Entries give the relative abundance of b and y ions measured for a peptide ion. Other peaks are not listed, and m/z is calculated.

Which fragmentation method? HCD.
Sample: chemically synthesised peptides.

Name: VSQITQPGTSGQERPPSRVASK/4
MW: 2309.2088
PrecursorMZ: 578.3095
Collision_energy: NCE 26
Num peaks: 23
187.1077 7 b2
315.1663 14 b3
428.2504 10 b4
466.9198 2 y13^3
500.6024 1 y14^3
519.6095 1 y15^3
529.2980 4 b5
551.9604 98 y16^3
594.6466 5 y17^3
627.8493 1 y11^2
628.3292 11 y18^3
656.3600 7 y12^2
657.3566 8 b6
666.0239 10 y19^3
699.8760 14 y13^2
708.7101 7 y20^3
737.7207 5 y21^3
750.3999 9 y14^2
778.9106 9 y15^2
827.4370 100 y16^2
891.4663 4 y17^2
941.9901 7 y18^2
998.5322 2 y19^2

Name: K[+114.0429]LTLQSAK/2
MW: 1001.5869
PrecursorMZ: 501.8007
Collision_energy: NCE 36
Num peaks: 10
147.1128 57 y1
218.1499 14 y2
305.1819 33 y3
356.2292 10 b2
433.2405 14 y4
457.2769 9 b3
546.3246 24 y5
570.3610 6 b4
647.3723 100 y6
760.4564 41 y7

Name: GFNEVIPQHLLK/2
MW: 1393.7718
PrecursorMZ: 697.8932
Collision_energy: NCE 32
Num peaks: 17
147.1128 6 y1
205.0972 12 b2
260.1969 6 y2
319.1401 14 b3
368.2292 4 y6^2
373.2809 5 y3
448.1827 21 b4
510.3398 15 y4
547.2511 11 b5
595.8482 1 y10^2
638.3984 3 y5
660.3351 3 b6
735.4512 100 y6
848.5353 37 y7
947.6036 16 y8
1076.6462 6 y9
1190.6892 3 y10

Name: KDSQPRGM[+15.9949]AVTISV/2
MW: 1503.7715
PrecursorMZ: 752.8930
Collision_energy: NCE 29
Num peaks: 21
118.0863 5 y1
205.1183 57 y2
244.1292 12 b2
318.2024 6 y3
331.1612 4 b3
419.2500 5 y4
459.2198 4 b4
494.2375 9 b9^2
543.7717 42 b10^2
594.2955 100 b11^2
650.8375 74 b12^2
694.3536 48 b13^2
712.3737 4 b6
916.4305 2 b8
987.4677 6 b9
1046.5663 10 y10
1086.5360 21 b10
1187.5837 14 b11
1261.6569 4 y12
1300.6678 9 b12
1387.6998 2 b13

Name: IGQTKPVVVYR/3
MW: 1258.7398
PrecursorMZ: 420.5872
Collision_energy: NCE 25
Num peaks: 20
171.1128 8 b2
175.1190 3 y1
219.1290 2 y3^2
299.1714 2 b3
338.1823 7 y2
366.7238 6 y6^2
400.2191 1 b4
430.7713 4 y7^2
437.2507 15 y3
481.2951 4 y8^2
528.3140 1 b5
536.3191 24 y4
545.3244 6 y9^2
573.8351 100 y10^2
635.3875 2 y5
724.4352 3 b7
732.4403 26 y6
823.5036 1 b8
860.5353 2 y7
961.5829 2 y8

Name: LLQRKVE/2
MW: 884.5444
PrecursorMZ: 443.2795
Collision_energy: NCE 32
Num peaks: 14
148.0604 18 y1
227.1754 14 b2
247.1288 9 y2
320.2187 3 b5^2
330.1954 11 y5^2
369.7529 40 b6^2
375.2238 2 y3
386.7374 44 y6^2
511.3351 4 b4
531.3250 12 y4
639.4301 30 b5
659.3835 100 y5
738.4985 7 b6
772.4676 53 y6

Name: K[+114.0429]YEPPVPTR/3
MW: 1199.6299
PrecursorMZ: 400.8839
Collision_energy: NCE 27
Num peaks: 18
136.0744 2 imm Y
175.1190 11 y1
187.1133 12 y3^2
268.1292 1 b3^2
276.1666 4 y2
285.1739 1 y5^2
316.6556 6 b4^2
333.7003 12 y6^2
365.1819 2 b5^2
373.2194 100 y3
406.2085 8 b2
472.2878 5 y4
535.2511 36 b3
569.3406 14 y5
632.3038 53 b4
666.3933 7 y6
729.3566 3 b5
828.4250 2 b6

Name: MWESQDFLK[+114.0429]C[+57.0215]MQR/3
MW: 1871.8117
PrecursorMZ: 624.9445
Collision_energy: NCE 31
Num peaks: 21
175.1190 26 y1
303.1775 13 y2
318.1271 42 b2
418.6969 14 y5^2
434.2180 21 y3
447.1697 8 b3
475.2390 8 y6^2
534.2017 3 b4
548.7731 10 y7^2
594.2487 100 y4
606.2866 10 y8^2
670.3159 3 y9^2
713.8319 28 y10^2
777.2872 9 b6
778.3532 28 y11^2
836.3865 92 y5
871.3929 26 y12^2
949.4706 43 y6
1096.5391 19 y7
1211.5659 20 y8
1426.6566 6 y10

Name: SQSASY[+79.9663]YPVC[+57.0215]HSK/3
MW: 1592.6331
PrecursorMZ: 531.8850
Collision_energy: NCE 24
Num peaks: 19
147.1128 1 y1
216.0979 34 b2
234.1448 2 y2
303.1299 4 b3
364.1814 9 y6^2
371.2037 2 y3
445.7131 2 y7^2
531.2344 22 y4
567.2279 5 y8^2
610.7440 27 y9^2
630.3028 3 y5
646.2625 23 y10^2
689.7785 100 y11^2
704.2287 2 b6
727.3556 28 y6
867.2921 1 b7
890.4189 10 y7
1133.4486 2 y8
1220.4806 2 y9